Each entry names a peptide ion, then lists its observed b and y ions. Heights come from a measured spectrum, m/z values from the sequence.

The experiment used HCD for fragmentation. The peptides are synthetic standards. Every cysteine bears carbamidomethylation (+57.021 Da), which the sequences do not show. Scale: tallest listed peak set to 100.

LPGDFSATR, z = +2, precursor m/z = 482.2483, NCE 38
175.119 29 y1+
211.144 15 b2+
268.166 3 b3+
276.167 5 y2+
347.204 6 y3+
383.193 2 b4+
425.706 54 y8++
434.236 25 y4+
581.304 54 y5+
696.331 26 y6+
753.353 100 y7+
850.405 28 y8+

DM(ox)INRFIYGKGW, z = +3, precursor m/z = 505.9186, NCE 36
205.097 55 y1+
262.119 78 y2+
263.070 100 b2+
305.653 8 y5++
323.652 41 b5++
376.154 5 b3+
390.214 79 y3+
397.187 3 b6++
447.235 79 y4+
513.780 9 y8++
570.801 44 y9++
610.298 88 y5+
627.343 44 y10++
646.298 40 b5+
723.382 9 y6+
793.366 33 b6+
870.451 3 y7+
906.450 6 b7+
1140.595 2 y9+

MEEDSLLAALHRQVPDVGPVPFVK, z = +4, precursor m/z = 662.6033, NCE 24
147.113 3 y1+
246.181 1 y2+
261.090 43 b2+
343.715 6 y6++
372.226 6 y7++
390.133 4 b3+
421.760 1 y8++
490.302 6 y4+
505.160 2 b4+
525.632 1 y14+++
527.800 10 y10++
531.940 8 b14+++
564.291 1 b15+++
587.005 2 y16+++
602.633 8 b16+++
610.684 3 y17+++
635.656 4 b17+++
641.364 2 y12++
654.663 8 b18+++
686.074 2 y19+++
686.424 11 y6+
705.276 2 b6+
715.084 8 y20+++
719.414 3 y13++
720.037 1 b20+++
743.445 9 y7+
747.872 2 b13++
753.427 17 y21+++
787.944 9 y14++
796.441 100 y22+++
834.433 4 b23+++
839.455 68 y23+++
842.513 3 y8+
844.486 4 y15++
903.446 2 b16++
915.523 7 y17++
952.980 2 b17++
957.540 1 y9+
972.065 3 y18++
981.491 4 b18++
1054.593 9 y10+
1079.552 2 b20++
1201.612 1 b22++

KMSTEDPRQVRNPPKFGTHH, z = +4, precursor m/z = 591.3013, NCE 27
156.077 4 y1+
260.143 1 b2+
293.136 1 y2+
347.175 1 b3+
448.222 1 b4+
481.577 1 b12+++
557.638 100 y14+++
577.265 1 b5+
586.790 1 b10++
692.292 27 b6+
701.688 3 y18+++
736.376 2 b19+++
745.368 4 y19+++
835.953 1 y14++
920.474 1 y8+

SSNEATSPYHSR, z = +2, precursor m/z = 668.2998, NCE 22
262.151 27 y2+
399.210 11 y3+
418.157 37 b4+
489.194 32 b5+
524.246 12 y9++
581.268 42 y10++
590.242 22 b6+
624.784 12 y11++
677.274 10 b7+
746.358 66 y6+
847.406 100 y7+
918.443 62 y8+
1047.485 12 y9+
1074.449 21 b10+
1161.481 12 b11+